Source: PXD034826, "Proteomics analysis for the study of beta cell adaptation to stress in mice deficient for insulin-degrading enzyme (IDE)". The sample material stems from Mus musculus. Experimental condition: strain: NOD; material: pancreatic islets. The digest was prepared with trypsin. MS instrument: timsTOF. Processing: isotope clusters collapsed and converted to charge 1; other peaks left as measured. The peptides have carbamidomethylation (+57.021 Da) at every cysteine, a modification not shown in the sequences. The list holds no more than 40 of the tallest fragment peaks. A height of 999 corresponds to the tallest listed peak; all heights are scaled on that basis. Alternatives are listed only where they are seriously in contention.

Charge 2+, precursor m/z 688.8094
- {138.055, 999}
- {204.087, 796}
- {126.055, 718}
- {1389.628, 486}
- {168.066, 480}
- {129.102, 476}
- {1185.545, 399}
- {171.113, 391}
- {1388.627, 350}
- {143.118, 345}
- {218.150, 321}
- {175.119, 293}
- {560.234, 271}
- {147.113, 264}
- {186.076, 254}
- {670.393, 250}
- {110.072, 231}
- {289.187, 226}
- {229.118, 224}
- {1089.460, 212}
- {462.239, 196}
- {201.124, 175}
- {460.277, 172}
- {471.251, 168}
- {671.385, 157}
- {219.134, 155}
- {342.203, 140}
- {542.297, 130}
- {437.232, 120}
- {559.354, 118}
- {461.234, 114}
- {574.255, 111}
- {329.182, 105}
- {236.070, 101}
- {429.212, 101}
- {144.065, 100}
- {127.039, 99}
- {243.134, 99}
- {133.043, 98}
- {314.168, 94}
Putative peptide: VASEQSSHATCTV, probability 55%
Precursor neutral mass: 1375.604 Da
Explained peaks: y2 219.134, y10++ 560.234, b2 171.113, y2-H2O 201.124, a2 143.118, imm. H 110.072, imm. C(cam) 133.043